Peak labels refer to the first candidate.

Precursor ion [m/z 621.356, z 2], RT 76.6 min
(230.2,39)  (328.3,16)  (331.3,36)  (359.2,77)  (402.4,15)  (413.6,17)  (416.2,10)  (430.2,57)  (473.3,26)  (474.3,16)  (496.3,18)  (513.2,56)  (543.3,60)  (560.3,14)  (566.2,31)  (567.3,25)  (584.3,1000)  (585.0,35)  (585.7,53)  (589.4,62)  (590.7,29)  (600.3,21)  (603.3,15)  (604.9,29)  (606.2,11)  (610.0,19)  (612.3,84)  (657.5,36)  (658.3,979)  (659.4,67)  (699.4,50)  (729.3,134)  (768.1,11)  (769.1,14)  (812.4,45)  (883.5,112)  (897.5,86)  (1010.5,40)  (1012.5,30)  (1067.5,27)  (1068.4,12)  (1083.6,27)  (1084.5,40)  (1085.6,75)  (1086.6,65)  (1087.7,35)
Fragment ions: 416.2 y4; 513.2 y5; 584.3 y6; 699.4 y7; 812.4 y8; 883.5 y9; 359.2 b1; 430.2 b2; 543.3 b3; 658.3 b4; 729.3 b5; 897.5 b7; 1010.5 b8; 1067.5 b9; 331.3 a1; 612.3 prec-H2O++; 659.4 b4 isotope; 1068.4 b9 isotope
Sequences that fit: {"(tmt)-EALDAPALGR": "99%"}
Modifications: a TMT 6/10/11-plex tag on the N-terminus; Chemical formula: C51[13C]4H93N14[15N]O17; Matched intensity: 78%; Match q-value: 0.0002; Protein: von Willebrand factor type A domain (PAPYR_1358, A0ABQ8USR7); Protein positions: 420-429; Measured neutral mass: 1240.697 Da; Order not fixed by the main ion series: none

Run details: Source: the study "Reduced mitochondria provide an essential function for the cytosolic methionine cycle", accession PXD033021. The material is from Paratrimastix pyriformis. Sample details: material: cells; tmt channels: differential centrifugation subcellular fractions (LOPIT). For digestion, trypsin was used. Acquisition details: instrument Orbitrap Fusion, fragmentation CID. Fragment masses are of low resolution, good to about 0.5 m/z.